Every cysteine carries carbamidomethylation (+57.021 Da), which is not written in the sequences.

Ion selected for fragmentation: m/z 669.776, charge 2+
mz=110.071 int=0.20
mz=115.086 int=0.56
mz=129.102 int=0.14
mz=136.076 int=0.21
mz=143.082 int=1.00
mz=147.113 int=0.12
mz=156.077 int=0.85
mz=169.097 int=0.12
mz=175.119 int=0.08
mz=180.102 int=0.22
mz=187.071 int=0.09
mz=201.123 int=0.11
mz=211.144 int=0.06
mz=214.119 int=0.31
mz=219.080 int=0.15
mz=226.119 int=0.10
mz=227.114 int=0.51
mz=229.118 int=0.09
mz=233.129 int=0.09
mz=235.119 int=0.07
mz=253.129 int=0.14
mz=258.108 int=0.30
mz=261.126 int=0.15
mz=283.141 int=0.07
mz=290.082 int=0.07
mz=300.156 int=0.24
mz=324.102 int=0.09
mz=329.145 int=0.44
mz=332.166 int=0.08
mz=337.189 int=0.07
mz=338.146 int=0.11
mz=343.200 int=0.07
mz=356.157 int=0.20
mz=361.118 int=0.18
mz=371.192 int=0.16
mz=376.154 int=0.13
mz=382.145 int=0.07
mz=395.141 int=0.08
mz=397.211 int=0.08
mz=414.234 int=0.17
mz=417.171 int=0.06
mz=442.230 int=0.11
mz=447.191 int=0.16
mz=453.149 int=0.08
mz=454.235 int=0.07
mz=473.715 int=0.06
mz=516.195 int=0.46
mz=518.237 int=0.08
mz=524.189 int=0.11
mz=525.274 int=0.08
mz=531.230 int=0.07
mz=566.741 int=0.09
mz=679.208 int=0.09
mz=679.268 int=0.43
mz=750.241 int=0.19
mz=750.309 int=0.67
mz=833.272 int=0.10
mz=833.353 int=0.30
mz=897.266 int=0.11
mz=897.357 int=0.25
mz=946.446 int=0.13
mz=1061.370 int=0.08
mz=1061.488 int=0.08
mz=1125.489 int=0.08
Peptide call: AAADLM(ox)AYCEAH [0.99]
Elemental formula: C55H83N15O20S2
Share of listed intensity explained: 57%
Taxon: Homo sapiens
Measured neutral mass: 1337.537 Da
Residues the ladder does not order: M6-C9
Peak labels:
mz=110.071 int=0.20 <imm H>
mz=115.086 int=0.56 <a2>
mz=129.102 int=0.14 <none>
mz=136.076 int=0.21 <imm Y>
mz=143.082 int=1.00 <b2>
mz=147.113 int=0.12 <none>
mz=156.077 int=0.85 <y1>
mz=169.097 int=0.12 <none>
mz=175.119 int=0.08 <none>
mz=180.102 int=0.22 <none>
mz=187.071 int=0.09 <int. AD>
mz=201.123 int=0.11 <int. DL-CO>
mz=211.144 int=0.06 <none>
mz=214.119 int=0.31 <b3>
mz=219.080 int=0.15 <int. M(ox)A>
mz=226.119 int=0.10 <none>
mz=227.114 int=0.51 <y2>
mz=229.118 int=0.09 <int. DL>
mz=233.129 int=0.09 <none>
mz=235.119 int=0.07 <none>
mz=253.129 int=0.14 <none>
mz=258.108 int=0.30 <int. AAD>
mz=261.126 int=0.15 <int. LM(ox)>
mz=283.141 int=0.07 <none>
mz=290.082 int=0.07 <int. CE>
mz=300.156 int=0.24 <int. ADL>
mz=324.102 int=0.09 <int. YC>
mz=329.145 int=0.44 <b4>
mz=332.166 int=0.08 <int. LM(ox)A>
mz=337.189 int=0.07 <none>
mz=338.146 int=0.11 <y3-H2O>
mz=343.200 int=0.07 <none>
mz=356.157 int=0.20 <y3>
mz=361.118 int=0.18 <int. CEA>
mz=371.192 int=0.16 <int. AADL>
mz=376.154 int=0.13 <int. DLM(ox)>
mz=382.145 int=0.07 <int. M(ox)AY>
mz=395.141 int=0.08 <int. AYC>
mz=397.211 int=0.08 <none>
mz=414.234 int=0.17 <a5>
mz=417.171 int=0.06 <none>
mz=442.230 int=0.11 <b5>
mz=447.191 int=0.16 <int. ADLM(ox)>
mz=453.149 int=0.08 <none>
mz=454.235 int=0.07 <none>
mz=473.715 int=0.06 <none>
mz=516.195 int=0.46 <none>
mz=518.237 int=0.08 <none>
mz=524.189 int=0.11 <none>
mz=525.274 int=0.08 <none>
mz=531.230 int=0.07 <none>
mz=566.741 int=0.09 <none>
mz=679.208 int=0.09 <none>
mz=679.268 int=0.43 <none>
mz=750.241 int=0.19 <none>
mz=750.309 int=0.67 <none>
mz=833.272 int=0.10 <none>
mz=833.353 int=0.30 <none>
mz=897.266 int=0.11 <none>
mz=897.357 int=0.25 <none>
mz=946.446 int=0.13 <none>
mz=1061.370 int=0.08 <none>
mz=1061.488 int=0.08 <none>
mz=1125.489 int=0.08 <none>

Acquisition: The biological material was derived from Homo sapiens. Recorded for this sample: clinical group: histologically normal; time: adult; material: frontal cortex; extract: basic reversed-phase peptide fractionation; method: basic reversed-phase fractionation, LTQ Orbitrap Elite; fraction: 23. Fragmentation type: HCD.